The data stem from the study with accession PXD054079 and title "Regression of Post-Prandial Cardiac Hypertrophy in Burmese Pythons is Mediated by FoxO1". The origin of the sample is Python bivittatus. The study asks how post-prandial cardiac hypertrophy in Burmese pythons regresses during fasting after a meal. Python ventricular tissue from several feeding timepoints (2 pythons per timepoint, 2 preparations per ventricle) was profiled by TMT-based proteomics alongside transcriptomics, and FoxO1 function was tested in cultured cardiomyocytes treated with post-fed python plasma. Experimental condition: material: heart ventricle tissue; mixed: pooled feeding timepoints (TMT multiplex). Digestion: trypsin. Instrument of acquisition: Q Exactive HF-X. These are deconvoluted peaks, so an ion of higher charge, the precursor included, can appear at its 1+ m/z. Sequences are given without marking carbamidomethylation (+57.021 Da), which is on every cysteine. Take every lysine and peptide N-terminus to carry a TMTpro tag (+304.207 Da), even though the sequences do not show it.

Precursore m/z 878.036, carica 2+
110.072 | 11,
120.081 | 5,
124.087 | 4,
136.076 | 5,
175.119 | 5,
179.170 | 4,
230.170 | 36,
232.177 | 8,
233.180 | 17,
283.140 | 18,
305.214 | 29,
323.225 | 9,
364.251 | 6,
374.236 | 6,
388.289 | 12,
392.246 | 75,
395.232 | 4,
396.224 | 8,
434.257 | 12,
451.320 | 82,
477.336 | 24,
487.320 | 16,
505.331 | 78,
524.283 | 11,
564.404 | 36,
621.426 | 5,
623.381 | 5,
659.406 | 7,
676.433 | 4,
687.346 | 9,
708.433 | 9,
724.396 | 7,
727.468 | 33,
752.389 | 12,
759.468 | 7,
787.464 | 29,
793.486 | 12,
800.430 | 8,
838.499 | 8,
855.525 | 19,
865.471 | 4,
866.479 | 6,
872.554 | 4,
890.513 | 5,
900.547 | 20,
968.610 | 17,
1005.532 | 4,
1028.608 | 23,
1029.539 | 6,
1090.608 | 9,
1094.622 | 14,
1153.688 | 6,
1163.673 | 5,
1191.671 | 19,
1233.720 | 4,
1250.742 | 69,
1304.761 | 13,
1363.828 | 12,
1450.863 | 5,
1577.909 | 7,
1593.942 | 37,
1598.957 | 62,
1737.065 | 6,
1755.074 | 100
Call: SLPGQLQYLK (99%)
PTMs: only the fixed ones | Intensity explained: 69% | Source protein: Leucine-rich repeat-containing protein 10 (LRRC10, A0A9F2NH83) | Residues the ladder does not order: none
Ions assigned:
110.072 | 11 ?,
120.081 | 5 ?,
124.087 | 4 ?,
136.076 | 5 imm Y,
175.119 | 5 ?,
179.170 | 4 ?,
230.170 | 36 ?,
232.177 | 8 ?,
233.180 | 17 ?,
283.140 | 18 int. PGQ,
305.214 | 29 cleaved tag,
323.225 | 9 ?,
364.251 | 6 a1,
374.236 | 6 ?,
388.289 | 12 ?,
392.246 | 75 b1,
395.232 | 4 ?,
396.224 | 8 int. LPGQ,
434.257 | 12 ?,
451.320 | 82 y1,
477.336 | 24 a2,
487.320 | 16 b2-H2O,
505.331 | 78 b2,
524.283 | 11 int. PGQLQ,
564.404 | 36 y2,
621.426 | 5 ?,
623.381 | 5 ?,
659.406 | 7 b4,
676.433 | 4 ?,
687.346 | 9 int. PGQLQY,
708.433 | 9 ?,
724.396 | 7 ?,
727.468 | 33 y3,
752.389 | 12 ?,
759.468 | 7 a5,
787.464 | 29 b5,
793.486 | 12 ?,
800.430 | 8 ?,
838.499 | 8 y4-NH3,
855.525 | 19 y4,
865.471 | 4 ?,
866.479 | 6 ?,
872.554 | 4 a6,
890.513 | 5 ?,
900.547 | 20 b6,
968.610 | 17 y5,
1005.532 | 4 ?,
1028.608 | 23 b7,
1029.539 | 6 ?,
1090.608 | 9 ?,
1094.622 | 14 ?,
1153.688 | 6 y7,
1163.673 | 5 a8,
1191.671 | 19 b8,
1233.720 | 4 y8-NH3,
1250.742 | 69 y8,
1304.761 | 13 b9,
1363.828 | 12 y9,
1450.863 | 5 ?,
1577.909 | 7 ?,
1593.942 | 37 ?,
1598.957 | 62 ?,
1737.065 | 6 ?,
1755.074 | 100 parent